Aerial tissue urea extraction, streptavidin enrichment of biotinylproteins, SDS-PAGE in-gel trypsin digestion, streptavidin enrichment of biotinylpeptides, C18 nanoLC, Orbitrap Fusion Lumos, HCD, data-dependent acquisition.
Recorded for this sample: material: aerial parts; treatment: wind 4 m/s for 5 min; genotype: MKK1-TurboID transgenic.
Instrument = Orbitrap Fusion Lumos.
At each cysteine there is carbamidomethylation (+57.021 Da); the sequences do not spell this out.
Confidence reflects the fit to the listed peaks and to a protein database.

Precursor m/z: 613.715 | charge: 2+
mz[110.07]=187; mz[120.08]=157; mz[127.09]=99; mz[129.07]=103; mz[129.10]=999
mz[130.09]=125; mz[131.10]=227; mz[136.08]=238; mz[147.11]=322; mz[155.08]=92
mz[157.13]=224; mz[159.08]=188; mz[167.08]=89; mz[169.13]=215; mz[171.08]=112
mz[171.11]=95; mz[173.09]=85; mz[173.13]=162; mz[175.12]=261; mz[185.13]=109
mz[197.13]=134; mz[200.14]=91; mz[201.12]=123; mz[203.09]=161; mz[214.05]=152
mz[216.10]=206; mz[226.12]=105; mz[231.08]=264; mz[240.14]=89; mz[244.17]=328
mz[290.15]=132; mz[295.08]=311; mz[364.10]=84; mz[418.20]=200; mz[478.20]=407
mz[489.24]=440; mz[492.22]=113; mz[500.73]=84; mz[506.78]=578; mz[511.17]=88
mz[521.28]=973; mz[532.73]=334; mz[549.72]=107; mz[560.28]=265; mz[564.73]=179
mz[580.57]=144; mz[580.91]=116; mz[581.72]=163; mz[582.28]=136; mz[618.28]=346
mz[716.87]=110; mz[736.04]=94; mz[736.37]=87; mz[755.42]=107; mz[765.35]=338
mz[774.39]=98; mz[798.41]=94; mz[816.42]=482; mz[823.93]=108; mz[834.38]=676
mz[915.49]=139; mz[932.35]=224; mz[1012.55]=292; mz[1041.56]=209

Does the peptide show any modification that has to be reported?
Yes, it carries oxidation on M1, oxidation on M2 and phosphorylation on S3.

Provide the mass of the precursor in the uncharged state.
Mass (neutral) 1225.415 Da, computed as (m/z − 1.00728) × 2.

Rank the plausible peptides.
1. M(ox)M(ox)S(ph)FEAQDR (prob. 99%)

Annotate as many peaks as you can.
immonium F = 120.08, y1 = 175.12, b2-CH4SO = 231.08, y2 = 290.15, b2 = 295.08, b3-H3PO4 = 364.10, y3 = 418.20, y4 = 489.24, b4-H3PO4 = 511.17, parent-H3PO4 2+ = 564.73, parent-CH4SO 2+ = 581.72, y5 = 618.28, y6 = 765.35, y7-H3PO4 = 834.38, y7 = 932.35

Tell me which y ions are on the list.
y1, y2, y3, y4, y5, y6 and y7.